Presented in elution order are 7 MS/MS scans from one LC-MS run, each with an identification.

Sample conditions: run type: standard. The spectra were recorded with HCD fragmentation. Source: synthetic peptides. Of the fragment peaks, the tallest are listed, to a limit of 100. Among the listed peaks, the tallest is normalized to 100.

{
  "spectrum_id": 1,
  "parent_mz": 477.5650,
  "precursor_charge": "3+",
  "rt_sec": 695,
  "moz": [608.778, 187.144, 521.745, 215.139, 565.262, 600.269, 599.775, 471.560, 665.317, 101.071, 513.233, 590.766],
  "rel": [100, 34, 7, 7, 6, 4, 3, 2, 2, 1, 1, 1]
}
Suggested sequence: TISSPTSC(cam)EHRR - highly likely
PTMs: carbamidomethylation on C8
Molecular formula: C56H95N21O21S
Residues whose order the peaks leave open: P5-R12
Explained peaks:
521.745: y8^2
565.262: y9^2
608.778: y10^2
665.317: y11^2
215.139: b2
513.233: y8-NH3^2
599.775: y10-H2O^2
600.269: y10-NH3^2
187.144: a2
471.560: p-H2O^3

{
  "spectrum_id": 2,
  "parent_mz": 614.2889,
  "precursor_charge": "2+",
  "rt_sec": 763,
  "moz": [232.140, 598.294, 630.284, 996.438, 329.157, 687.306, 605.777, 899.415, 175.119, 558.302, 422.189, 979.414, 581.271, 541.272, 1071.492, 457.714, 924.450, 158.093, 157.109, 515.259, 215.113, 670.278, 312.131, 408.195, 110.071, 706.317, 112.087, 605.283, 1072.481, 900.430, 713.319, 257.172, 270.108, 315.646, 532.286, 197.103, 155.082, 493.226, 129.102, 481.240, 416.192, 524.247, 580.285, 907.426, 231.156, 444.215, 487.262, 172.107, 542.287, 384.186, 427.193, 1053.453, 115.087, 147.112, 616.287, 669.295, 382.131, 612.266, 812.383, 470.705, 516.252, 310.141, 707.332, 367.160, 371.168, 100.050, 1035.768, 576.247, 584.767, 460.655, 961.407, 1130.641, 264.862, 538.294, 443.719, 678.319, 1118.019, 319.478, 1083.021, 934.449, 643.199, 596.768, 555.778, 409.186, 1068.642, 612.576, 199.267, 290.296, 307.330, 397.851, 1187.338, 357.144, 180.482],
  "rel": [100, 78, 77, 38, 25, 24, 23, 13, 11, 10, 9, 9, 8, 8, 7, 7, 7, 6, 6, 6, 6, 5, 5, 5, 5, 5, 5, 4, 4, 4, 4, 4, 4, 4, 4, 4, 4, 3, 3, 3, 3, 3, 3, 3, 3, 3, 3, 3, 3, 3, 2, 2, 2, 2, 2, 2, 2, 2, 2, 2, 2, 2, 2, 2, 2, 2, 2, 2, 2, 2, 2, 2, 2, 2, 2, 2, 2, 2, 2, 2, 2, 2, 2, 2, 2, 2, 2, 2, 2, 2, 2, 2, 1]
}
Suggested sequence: RGDSVDGPPDGR - almost certain
PTMs: none
Molecular formula: C48H78N18O20
Residues whose order the peaks leave open: R1-D3, P9-D10
Explained peaks:
175.119: y1
232.140: y2
444.215: y4
541.272: y5
598.294: y6
713.319: y7
812.383: y8
899.415: y9
329.157: b3
416.192: b4
515.259: b5
630.284: b6
315.646: b6^2
687.306: b7
996.438: b10
1053.453: b11
157.109: y1-H2O
158.093: y1-NH3
215.113: y2-NH3
427.193: y4-NH3
524.247: y5-NH3
580.285: y6-H2O
581.271: y6-NH3
197.103: b2-NH3
312.131: b3-NH3
669.295: b7-H2O
670.278: b7-NH3
979.414: b10-NH3
487.262: a5
605.283: p-H2O^2
605.777: p-NH3^2
155.082: GP internal
270.108: DGP internal
310.141: PPD internal
367.160: DGPP internal
112.087: immonium R-NH3

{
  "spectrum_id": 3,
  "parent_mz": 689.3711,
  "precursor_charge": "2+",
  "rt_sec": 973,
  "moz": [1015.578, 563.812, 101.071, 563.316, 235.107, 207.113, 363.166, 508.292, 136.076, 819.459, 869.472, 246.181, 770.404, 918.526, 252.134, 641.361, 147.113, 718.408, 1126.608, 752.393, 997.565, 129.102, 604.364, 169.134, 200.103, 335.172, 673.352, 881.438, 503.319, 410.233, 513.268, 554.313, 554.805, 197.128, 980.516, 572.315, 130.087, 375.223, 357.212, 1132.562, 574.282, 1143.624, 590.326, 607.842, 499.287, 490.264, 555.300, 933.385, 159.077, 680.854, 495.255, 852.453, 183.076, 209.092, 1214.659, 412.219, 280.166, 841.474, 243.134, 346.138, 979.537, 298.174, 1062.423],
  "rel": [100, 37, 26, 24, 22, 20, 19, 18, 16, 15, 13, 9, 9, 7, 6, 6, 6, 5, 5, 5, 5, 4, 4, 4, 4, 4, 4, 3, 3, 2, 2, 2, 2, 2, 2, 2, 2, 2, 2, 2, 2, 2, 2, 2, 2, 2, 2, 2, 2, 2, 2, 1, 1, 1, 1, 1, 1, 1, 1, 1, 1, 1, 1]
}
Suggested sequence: YAQPVTNTKEVK - almost certain
PTMs: none
Molecular formula: C61H100N16O20
Residues whose order the peaks leave open: none
Explained peaks:
147.113: y1
246.181: y2
375.223: y3
503.319: y4
604.364: y5
718.408: y6
819.459: y7
410.233: y7^2
918.526: y8
1015.578: y9
508.292: y9^2
607.842: y11^2
235.107: b2
363.166: b3
1132.562: b10
129.102: y1-H2O
130.087: y1-NH3
357.212: y3-H2O
997.565: y9-H2O
499.287: y9-H2O^2
1126.608: y10-NH3
563.316: y10-H2O^2
563.812: y10-NH3^2
346.138: b3-NH3
207.113: a2
335.172: a3
680.854: p-NH3^2
169.134: PV-CO internal
197.128: PV internal
200.103: AQ internal
280.166: PVT-H2O internal
298.174: PVT internal
412.219: PVTN internal
513.268: PVTNT internal
641.361: PVTNTK internal
101.071: immonium Q
136.076: immonium Y

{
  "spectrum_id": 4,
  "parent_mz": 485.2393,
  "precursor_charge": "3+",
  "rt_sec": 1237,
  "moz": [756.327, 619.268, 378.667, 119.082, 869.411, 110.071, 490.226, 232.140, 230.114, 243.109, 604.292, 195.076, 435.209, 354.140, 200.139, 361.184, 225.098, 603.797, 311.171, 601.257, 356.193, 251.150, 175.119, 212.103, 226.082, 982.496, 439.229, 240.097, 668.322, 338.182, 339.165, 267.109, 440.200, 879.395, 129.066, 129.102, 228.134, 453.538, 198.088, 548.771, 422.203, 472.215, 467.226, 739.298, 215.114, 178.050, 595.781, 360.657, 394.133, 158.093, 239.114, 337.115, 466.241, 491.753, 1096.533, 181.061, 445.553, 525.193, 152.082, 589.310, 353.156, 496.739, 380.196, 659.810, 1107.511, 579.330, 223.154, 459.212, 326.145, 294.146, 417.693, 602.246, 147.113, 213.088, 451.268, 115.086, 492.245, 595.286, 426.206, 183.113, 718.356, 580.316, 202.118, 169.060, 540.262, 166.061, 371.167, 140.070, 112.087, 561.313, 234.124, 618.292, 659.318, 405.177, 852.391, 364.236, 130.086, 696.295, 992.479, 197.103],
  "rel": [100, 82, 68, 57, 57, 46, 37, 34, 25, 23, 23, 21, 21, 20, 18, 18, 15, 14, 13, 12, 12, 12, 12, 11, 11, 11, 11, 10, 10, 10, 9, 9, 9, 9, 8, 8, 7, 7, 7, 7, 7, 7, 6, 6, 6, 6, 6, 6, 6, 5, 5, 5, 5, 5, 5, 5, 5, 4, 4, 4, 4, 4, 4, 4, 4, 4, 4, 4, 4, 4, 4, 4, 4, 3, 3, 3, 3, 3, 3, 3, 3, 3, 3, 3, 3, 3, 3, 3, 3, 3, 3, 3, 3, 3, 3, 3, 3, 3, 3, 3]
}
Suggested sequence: TQQNILHEEEGR - almost certain
PTMs: none
Molecular formula: C59H96N20O23
Residues whose order the peaks leave open: T1-Q2
Explained peaks:
175.119: y1
232.140: y2
361.184: y3
490.226: y4
619.268: y5
756.327: y6
378.667: y6^2
869.411: y7
435.209: y7^2
982.496: y8
491.753: y8^2
1096.533: y9
548.771: y9^2
230.114: b2
472.215: b4
158.093: y1-NH3
215.114: y2-NH3
601.257: y5-H2O
602.246: y5-NH3
739.298: y6-NH3
852.391: y7-NH3
426.206: y7-H2O^2
540.262: y9-NH3^2
603.797: y10-H2O^2
604.292: y10-NH3^2
668.322: y11-NH3^2
212.103: b2-H2O
213.088: b2-NH3
202.118: a2
200.139: NI-CO internal
223.154: LH-CO internal
228.134: NI internal
239.114: HE-CO internal
243.109: QN internal
251.150: LH internal
267.109: HE internal
356.193: QNI internal
364.236: ILH internal
371.167: QQN internal
380.196: LHE internal
525.193: HEEE internal
110.071: immonium H
112.087: immonium R-NH3

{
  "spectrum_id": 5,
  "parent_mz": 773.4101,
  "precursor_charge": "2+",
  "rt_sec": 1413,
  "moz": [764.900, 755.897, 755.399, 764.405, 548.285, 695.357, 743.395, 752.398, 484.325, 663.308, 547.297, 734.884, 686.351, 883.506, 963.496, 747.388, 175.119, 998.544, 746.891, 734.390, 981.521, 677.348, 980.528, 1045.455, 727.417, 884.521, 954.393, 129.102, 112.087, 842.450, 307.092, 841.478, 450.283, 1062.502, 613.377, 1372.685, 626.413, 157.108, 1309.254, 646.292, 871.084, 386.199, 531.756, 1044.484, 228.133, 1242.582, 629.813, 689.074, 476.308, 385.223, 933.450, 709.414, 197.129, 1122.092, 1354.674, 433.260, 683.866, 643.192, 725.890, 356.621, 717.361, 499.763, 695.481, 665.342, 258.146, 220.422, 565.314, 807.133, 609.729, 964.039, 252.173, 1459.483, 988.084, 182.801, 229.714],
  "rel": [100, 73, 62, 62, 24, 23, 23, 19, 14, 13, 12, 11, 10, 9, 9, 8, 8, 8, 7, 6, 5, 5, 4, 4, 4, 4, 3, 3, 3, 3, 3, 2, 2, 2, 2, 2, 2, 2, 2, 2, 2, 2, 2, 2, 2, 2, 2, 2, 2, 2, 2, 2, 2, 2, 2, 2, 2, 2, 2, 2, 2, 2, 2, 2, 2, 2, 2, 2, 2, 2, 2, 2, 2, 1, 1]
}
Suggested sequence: RLYDDRNEPVLR - almost certain
PTMs: none
Molecular formula: C66H108N22O21
Residues whose order the peaks leave open: L2-Y3, P9-V10
Explained peaks:
175.119: y1
484.325: y4
613.377: y5
727.417: y6
883.506: y7
998.544: y8
499.763: y8^2
695.357: y11^2
433.260: b3
548.285: b4
663.308: b5
933.450: b7
1062.502: b8
531.756: b8^2
629.813: b10^2
686.351: b11^2
157.108: y1-H2O
980.528: y8-H2O
981.521: y8-NH3
1372.685: y11-NH3
646.292: b5-NH3
1044.484: b8-H2O
1045.455: b8-NH3
1354.674: b11-NH3
677.348: b11-H2O^2
764.405: p-H2O^2
764.900: p-NH3^2
197.129: PV internal
112.087: immonium R-NH3

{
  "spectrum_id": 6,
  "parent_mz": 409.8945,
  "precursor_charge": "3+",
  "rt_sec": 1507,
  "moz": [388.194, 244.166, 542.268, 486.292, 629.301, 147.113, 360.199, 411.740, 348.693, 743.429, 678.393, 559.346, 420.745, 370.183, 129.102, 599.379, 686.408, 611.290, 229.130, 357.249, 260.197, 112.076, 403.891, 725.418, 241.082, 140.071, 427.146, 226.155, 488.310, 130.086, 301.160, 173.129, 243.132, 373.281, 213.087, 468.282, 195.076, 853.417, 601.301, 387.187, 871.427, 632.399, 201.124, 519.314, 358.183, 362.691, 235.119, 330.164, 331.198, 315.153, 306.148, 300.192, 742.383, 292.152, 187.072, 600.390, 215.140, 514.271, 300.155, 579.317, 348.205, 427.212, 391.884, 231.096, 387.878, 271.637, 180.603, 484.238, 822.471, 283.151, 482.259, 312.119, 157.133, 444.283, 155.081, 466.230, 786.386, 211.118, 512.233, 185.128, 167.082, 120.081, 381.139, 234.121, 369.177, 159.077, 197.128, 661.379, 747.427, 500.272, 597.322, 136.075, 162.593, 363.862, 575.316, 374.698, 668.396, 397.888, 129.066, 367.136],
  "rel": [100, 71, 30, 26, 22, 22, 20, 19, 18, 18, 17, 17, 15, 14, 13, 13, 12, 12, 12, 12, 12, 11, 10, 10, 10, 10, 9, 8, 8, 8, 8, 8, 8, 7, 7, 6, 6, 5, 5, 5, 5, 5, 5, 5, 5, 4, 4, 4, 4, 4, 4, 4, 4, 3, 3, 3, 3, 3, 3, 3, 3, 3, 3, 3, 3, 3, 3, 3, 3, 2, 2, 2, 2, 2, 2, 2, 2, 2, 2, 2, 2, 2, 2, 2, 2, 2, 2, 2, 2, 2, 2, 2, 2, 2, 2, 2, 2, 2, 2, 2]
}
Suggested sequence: RGSSPGSLEIPK - almost certain
PTMs: none
Molecular formula: C52H90N16O18
Residues whose order the peaks leave open: R1-S3
Explained peaks:
147.113: y1
244.166: y2
357.249: y3
486.292: y4
599.379: y5
300.192: y5^2
686.408: y6
743.429: y7
420.745: y8^2
301.160: b3
388.194: b4
542.268: b6
271.637: b6^2
629.301: b7
315.153: b7^2
742.383: b8
871.427: b9
129.102: y1-H2O
130.086: y1-NH3
226.155: y2-H2O
468.282: y4-H2O
668.396: y6-H2O
725.418: y7-H2O
822.471: y8-H2O
411.740: y8-H2O^2
283.151: b3-H2O
370.183: b4-H2O
234.121: b5-H2O^2
611.290: b7-H2O
306.148: b7-H2O^2
362.691: b8-H2O^2
853.417: b9-H2O
427.212: b9-H2O^2
360.199: a4
514.271: a6
601.301: a7
403.891: p-H2O^3
155.081: PG internal
173.129: SL-CO internal
201.124: SL internal
215.140: LE-CO internal
243.132: LE internal
330.164: SLE internal
387.187: GSLE internal
484.238: PGSLE internal
597.322: PGSLEI internal

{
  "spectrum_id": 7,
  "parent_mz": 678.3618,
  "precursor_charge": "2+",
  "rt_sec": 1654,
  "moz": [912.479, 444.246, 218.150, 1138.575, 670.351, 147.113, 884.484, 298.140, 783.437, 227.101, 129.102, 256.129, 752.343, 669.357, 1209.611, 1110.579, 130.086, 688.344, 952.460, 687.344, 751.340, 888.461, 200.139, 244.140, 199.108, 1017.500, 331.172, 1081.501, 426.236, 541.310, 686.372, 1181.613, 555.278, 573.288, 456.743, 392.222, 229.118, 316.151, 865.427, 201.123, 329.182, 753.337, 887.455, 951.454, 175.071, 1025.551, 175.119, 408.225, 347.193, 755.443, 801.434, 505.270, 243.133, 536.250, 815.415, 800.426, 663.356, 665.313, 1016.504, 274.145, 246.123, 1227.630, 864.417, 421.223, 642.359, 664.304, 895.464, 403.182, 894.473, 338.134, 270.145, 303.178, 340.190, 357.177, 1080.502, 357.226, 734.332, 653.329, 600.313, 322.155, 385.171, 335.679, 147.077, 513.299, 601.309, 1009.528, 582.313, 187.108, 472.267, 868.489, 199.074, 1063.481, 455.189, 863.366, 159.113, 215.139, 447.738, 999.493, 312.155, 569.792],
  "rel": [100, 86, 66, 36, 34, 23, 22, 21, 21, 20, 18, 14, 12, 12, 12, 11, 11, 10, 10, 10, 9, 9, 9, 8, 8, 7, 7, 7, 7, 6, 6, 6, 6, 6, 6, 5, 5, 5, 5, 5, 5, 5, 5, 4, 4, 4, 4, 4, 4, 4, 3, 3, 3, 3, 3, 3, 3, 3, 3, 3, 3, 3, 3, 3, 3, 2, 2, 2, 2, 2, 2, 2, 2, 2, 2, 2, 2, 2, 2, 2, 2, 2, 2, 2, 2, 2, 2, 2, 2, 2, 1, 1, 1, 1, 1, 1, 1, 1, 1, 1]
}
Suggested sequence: SRSPLELEPEAK - almost certain
PTMs: none
Molecular formula: C58H98N16O21
Residues whose order the peaks leave open: S1-R2, P4-L5
Explained peaks:
147.113: y1
218.150: y2
347.193: y3
444.246: y4
573.288: y5
686.372: y6
815.415: y7
1025.551: y9
244.140: b2
331.172: b3
541.310: b5
670.351: b6
335.679: b6^2
783.437: b7
392.222: b7^2
912.479: b8
456.743: b8^2
1009.528: b9
505.270: b9^2
1138.575: b10
569.792: b10^2
1209.611: b11
129.102: y1-H2O
130.086: y1-NH3
200.139: y2-H2O
201.123: y2-NH3
329.182: y3-H2O
426.236: y4-H2O
555.278: y5-H2O
653.329: b6-NH3
894.473: b8-H2O
447.738: b8-H2O^2
303.178: a3
642.359: a6
755.443: a7
884.484: a8
1110.579: a10
1181.613: a11
669.357: p-H2O^2
199.108: EP-CO internal
215.139: LE-CO internal
227.101: EP internal
243.133: LE internal
298.140: PEA internal
582.313: PLELE internal